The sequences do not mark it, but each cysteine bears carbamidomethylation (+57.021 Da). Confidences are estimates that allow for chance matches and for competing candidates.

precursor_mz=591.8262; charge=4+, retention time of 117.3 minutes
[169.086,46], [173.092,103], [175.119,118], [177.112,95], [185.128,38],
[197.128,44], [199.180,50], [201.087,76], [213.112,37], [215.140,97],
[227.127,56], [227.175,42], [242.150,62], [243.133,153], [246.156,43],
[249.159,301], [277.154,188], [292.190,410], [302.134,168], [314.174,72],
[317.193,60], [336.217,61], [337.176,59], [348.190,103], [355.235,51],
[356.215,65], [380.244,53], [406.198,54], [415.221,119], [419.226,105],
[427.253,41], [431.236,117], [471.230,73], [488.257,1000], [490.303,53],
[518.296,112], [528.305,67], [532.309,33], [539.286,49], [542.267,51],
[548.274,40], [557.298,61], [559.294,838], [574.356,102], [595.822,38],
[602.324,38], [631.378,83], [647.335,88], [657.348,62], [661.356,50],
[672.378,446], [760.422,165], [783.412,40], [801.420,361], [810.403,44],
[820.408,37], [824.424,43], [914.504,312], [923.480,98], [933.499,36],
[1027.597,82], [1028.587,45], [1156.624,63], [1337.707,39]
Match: YLAAVLEYLTAEILELAGNAAR [high]
Mods: none | Calculated mass: 2363.2737 Da | Bonds covered: 18 of 21 | Precursor neutral mass: 2363.276 Da
Peak labels:
ion	m/z
y(5)	488.26
y(6)	559.29
y(7)	672.38
y(8)	801.42
y(9)	914.50
a(2)	249.16
b(2)	277.15
int(TAE)	302.13
b(7)	760.42
int(LE)	243.13
int(LTAE)	415.22
y(1)	175.12
y(4)	431.24
b(5)	518.30
b(4)	419.23
int(TA)	173.09
b(3)	348.19
b(8)	923.48
int(LT)	215.14
b(6)	631.38
y(10)	1027.60
int(AE)	201.09
y(5)-NH3	471.23
int(EIL)	356.22
y(11)	1156.62
int(AAV)	242.15
y(3)	317.19
int(LEY)	406.20
a(5)	490.30
y(6)-NH3	542.27
int(LAAV)	355.24
int(IL-CO)	199.18
int(LT-H2O)	197.13
y(2)	246.16
int(IL)	227.18
int(AEIL)	427.25
y(8)-H2O	783.41
b(12)	1337.71
int(LA)	185.13

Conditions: Sample source (organism): Homo sapiens. Conditions of this sample: material: lung tissue; clinical group: adjacent non-malignant lung tissue; method: nanoLC-MS/MS, Q Exactive Plus, data-dependent, label-free. Ions fragmented via HCD.